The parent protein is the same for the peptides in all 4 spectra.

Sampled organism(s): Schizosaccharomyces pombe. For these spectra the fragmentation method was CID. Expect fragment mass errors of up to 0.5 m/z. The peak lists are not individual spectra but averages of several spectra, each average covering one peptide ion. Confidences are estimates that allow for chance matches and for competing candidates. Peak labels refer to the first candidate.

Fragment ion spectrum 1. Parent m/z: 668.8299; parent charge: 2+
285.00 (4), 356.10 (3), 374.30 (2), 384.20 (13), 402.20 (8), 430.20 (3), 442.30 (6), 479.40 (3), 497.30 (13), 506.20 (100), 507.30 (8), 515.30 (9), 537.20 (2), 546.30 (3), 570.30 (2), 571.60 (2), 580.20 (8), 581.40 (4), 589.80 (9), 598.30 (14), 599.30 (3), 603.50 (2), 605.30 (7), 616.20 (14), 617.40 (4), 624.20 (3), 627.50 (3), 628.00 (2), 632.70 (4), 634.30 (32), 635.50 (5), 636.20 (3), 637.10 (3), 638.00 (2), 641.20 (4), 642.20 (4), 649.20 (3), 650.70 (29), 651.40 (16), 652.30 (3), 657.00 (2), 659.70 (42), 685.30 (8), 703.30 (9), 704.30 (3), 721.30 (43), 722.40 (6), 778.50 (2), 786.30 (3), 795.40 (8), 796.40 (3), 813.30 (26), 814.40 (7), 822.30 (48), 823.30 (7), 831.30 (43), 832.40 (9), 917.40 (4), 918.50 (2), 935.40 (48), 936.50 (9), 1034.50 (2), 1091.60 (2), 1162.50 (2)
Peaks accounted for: 506.20 [y4], 634.30 [y5 +Q], 721.30 [y6 +S], 822.30 [y7 +T], 935.40 [y8 +L], 1034.50 [y9 +V], 1091.60 [y10 +G], 546.30 [y10^2], 589.80 [y11^2 +S], 402.20 [b5], 515.30 [b6 +L], 703.30 [b8 +TS], 831.30 [b9 +Q], 1162.50 [b12 +PM(+15.99)S], 917.40 [y8-H2O], 285.00 [b4-H2O], 384.20 [b5-H2O], 497.30 [b6-H2O], 598.30 [b7-H2O], 685.30 [b8-H2O], 813.30 [b9-H2O], 374.30 [a5], 616.20 [b7 or y5-H2O], 659.70 [parent-H2O^2], 507.30 [y4+i], 599.30 [b7-H2O+i], 722.40 [y6+i], 823.30 [y7+i], 832.40 [b9+i], 918.50 [y8-H2O+i], 936.50 [y8+i]
Interpretation: SASGVLTSQPM(+15.99)SR
Match probability: 0.99

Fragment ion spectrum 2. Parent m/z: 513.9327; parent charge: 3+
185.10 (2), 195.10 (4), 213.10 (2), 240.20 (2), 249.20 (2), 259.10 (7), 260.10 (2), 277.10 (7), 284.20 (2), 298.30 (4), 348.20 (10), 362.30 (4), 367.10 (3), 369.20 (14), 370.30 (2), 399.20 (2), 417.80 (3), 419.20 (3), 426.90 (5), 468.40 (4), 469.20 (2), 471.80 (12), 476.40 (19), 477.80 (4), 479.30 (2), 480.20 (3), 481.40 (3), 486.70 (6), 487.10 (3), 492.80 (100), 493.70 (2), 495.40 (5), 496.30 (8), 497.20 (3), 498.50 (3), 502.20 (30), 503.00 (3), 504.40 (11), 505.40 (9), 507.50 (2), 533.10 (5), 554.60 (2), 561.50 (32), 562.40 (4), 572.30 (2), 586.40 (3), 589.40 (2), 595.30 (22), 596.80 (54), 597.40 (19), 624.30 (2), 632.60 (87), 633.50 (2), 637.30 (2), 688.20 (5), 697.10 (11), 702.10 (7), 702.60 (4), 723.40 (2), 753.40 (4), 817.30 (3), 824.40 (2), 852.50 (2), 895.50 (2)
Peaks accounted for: 369.20 [y3 +PPR], 595.30 [y5 +PE], 852.50 [y7 +EK], 426.90 [y7^2], 476.40 [y8^2 +V], 533.10 [y9^2 +L], 561.50 [y10^2 +G], 596.80 [y11^2 +A], 632.60 [y12^2 +A], 697.10 [y13^2 +E], 277.10 [b2 +M(+15.99)E], 348.20 [b3 +A], 419.20 [b4 +A], 589.40 [b6 +GL], 817.30 [b8 +VE], 586.40 [b11^2 +KPE], 259.10 [b2-H2O], 370.30 [y3+i]
Interpretation: M(+15.99)EAAGLVEKPEPPR
Match probability: 0.99

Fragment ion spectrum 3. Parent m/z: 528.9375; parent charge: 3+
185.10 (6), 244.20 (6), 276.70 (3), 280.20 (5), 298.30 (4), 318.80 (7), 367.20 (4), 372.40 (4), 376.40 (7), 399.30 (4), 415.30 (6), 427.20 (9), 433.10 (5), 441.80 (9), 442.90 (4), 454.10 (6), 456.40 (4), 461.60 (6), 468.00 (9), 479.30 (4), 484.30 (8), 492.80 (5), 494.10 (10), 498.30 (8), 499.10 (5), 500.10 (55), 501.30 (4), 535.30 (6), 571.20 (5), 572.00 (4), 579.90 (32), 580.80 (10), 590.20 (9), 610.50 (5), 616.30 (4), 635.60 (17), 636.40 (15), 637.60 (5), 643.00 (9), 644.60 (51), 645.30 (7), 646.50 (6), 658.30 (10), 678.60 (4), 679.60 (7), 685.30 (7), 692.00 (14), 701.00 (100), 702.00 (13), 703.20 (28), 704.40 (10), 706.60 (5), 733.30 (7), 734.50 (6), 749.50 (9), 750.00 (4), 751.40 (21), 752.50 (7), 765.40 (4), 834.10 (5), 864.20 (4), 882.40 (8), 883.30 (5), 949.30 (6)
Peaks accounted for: 244.20 [y2 +PK], 535.30 [y4 +YK], 751.40 [y6 +DT], 882.40 [y7 +M], 441.80 [y7^2], 498.30 [y8^2 +I], 579.90 [y9^2 +Y], 644.60 [y10^2 +E], 701.00 [y11^2 +L], 749.50 [y12^2 +P], 500.10 [y12^3], 185.10 [b2 +SP], 298.30 [b3 +L], 427.20 [b4 +E], 590.20 [b5 +Y], 703.20 [b6 +I], 692.00 [y11-H2O^2], 280.20 [b3-H2O], 685.30 [b6-H2O], 752.50 [y6+i], 883.30 [y7+i]
Interpretation: SPLEYIMDTYKPK
Match probability: 0.99

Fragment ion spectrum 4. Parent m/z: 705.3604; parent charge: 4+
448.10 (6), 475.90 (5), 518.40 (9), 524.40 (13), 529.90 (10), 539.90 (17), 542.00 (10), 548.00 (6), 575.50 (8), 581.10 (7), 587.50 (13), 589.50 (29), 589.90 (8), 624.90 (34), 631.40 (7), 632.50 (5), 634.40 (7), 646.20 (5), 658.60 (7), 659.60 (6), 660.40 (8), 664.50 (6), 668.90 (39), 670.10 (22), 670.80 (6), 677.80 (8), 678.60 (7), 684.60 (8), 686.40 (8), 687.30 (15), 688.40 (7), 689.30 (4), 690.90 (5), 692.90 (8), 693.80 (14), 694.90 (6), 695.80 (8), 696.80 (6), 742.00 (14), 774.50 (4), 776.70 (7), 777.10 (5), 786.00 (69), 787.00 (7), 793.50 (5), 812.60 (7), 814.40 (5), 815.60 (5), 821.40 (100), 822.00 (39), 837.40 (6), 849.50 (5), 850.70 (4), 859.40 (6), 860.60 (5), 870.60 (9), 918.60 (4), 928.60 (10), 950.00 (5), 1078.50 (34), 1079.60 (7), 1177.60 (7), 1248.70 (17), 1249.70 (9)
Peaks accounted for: 774.50 [y6], 529.90 [y9^2 +GNL], 587.50 [y10^2 +D], 668.90 [y11^2 +Y], 786.00 [y13^2 +FS], 524.40 [y13^3], 821.40 [y14^2 +A], 928.60 [y16^2 +DV], 518.40 [b5], 631.40 [b6 +I], 849.50 [b8 +AF], 1078.50 [b10 +ND], 539.90 [b10^2], 1177.60 [b11 +V], 589.50 [b11^2], 1248.70 [b12 +A], 624.90 [b12^2], 742.00 [b14^2 +FS], 1079.60 [b10+i], 1249.70 [b12+i]
Interpretation: LPPPIIAFNDVAFSYDGNLDHALYR
Match probability: 0.99

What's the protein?
Uncharacterized ABC transporter ATP-binding protein C16H5.08c (SPBC16H5.08c, O42943).

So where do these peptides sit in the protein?
SASGVLTSQPMSR (62-74), MEAAGLVEKPEPPR (358-371), LPPPIIAFNDVAFSYDGNLDHALYR (383-407), SPLEYIMDTYKPK (471-483).

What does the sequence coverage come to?
Covered: 65 of 618 residues = 11%.